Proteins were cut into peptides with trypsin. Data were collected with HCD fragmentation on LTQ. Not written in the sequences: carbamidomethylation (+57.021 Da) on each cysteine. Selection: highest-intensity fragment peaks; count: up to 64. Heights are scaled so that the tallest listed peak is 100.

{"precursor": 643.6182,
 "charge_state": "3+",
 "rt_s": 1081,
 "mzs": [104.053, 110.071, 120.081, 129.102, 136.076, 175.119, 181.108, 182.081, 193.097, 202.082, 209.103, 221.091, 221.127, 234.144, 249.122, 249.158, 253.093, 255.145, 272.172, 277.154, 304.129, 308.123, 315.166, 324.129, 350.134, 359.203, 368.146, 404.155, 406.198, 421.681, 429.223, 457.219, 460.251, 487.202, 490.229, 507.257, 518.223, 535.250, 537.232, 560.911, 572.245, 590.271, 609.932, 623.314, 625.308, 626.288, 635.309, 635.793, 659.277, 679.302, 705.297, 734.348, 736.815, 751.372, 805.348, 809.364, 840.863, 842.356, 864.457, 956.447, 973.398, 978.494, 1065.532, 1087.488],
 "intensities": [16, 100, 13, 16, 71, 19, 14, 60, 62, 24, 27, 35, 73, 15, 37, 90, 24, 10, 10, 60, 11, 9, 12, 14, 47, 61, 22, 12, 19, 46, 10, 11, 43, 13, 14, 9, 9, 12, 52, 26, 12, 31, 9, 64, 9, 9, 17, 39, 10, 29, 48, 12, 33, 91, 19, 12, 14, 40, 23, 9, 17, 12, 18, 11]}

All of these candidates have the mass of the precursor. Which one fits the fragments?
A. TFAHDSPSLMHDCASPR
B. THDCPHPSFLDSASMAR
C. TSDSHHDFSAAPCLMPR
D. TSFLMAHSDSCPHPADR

A fits best. Matched b and y ions by option: 19 for A, 2 for B, 2 for C and 1 for D.

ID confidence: confident, 99%
Labelled peaks:
* 104.053 = immonium M
* 110.071 = immonium H
* 120.081 = immonium F
* 175.119 = y1
* 181.108 = internal AH-CO
* 209.103 = internal AH
* 221.127 = a2
* 249.122 = b2
* 253.093 = internal HD
* 255.145 = y2-NH3
* 272.172 = y2
* 324.129 = internal AHD
* 359.203 = y3
* 421.681 = y7++
* 429.223 = a4
* 457.219 = b4
* 487.202 = y8++
* 537.232 = y14+++
* 560.911 = y15+++
* 572.245 = b5
* 590.271 = y5
* 609.932 = y16+++
* 659.277 = b6
* 679.302 = y12++
* 705.297 = y6
* 736.815 = y13++
* 805.348 = y14++
* 840.863 = y15++
* 842.356 = y7
* 956.447 = b9
* 973.398 = y8
* 1087.488 = b10